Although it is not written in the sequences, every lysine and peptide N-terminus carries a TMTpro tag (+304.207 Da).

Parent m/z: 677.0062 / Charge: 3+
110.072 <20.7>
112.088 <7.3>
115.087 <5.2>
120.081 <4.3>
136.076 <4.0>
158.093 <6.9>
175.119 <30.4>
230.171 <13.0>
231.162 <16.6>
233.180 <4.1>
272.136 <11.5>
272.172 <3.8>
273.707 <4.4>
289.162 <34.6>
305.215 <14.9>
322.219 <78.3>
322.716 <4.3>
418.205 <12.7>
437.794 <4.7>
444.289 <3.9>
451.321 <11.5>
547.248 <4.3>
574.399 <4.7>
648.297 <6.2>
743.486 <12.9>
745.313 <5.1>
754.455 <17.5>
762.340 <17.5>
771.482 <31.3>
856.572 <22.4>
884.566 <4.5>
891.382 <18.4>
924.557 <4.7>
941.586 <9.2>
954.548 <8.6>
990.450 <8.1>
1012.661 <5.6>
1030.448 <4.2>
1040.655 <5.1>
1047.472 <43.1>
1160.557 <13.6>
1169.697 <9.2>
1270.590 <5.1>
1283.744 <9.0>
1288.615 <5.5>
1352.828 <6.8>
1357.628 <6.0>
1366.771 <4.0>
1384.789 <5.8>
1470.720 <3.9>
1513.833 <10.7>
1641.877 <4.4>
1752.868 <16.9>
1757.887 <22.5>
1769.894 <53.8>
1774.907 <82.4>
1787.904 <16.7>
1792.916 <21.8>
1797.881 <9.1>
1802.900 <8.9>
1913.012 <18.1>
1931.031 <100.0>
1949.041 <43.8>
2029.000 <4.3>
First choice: RLS(ph)QIGVENTEENR
Confidence: 0.99
Other contenders: none
Theoretical neutral mass: 2027.9962 Da | Precursor error: +0.3 ppm | Bonds covered: 13 of 13 | Organism: Homo sapiens | Order not fixed by the main ion series: none
Identified fragments:
112.09: imm(R-NH3)
158.09: y1-NH3
175.12: y1
231.16: b1++
272.14: y2-NH3
289.16: y2
305.22: cleaved tag
322.22: b3-H3PO4++
418.21: y3
547.25: y4
574.40: b2
648.30: y5
745.31: y6-NH3
762.34: y6
771.48: b4-H3PO4
884.57: b5-H3PO4
891.38: y7
941.59: b6-H3PO4
990.45: y8
1030.45: y9-NH3
1040.66: b7-H3PO4
1047.47: y9
1160.56: y10
1169.70: b8-H3PO4
1283.74: b9-H3PO4
1288.62: y11
1357.63: y12-H3PO4
1384.79: b10-H3PO4
1470.72: y13-H3PO4
1513.83: b11-H3PO4
2029.00: parent

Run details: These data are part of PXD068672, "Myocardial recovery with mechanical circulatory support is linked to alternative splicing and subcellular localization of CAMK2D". The biological source of the sample is Homo sapiens. Sample details: material: left ventricular myocardium. Proteolysis: trypsin. MS/MS acquired on Q Exactive HF-X. These are deconvoluted peaks, so an ion of higher charge, the precursor included, can appear at its 1+ m/z.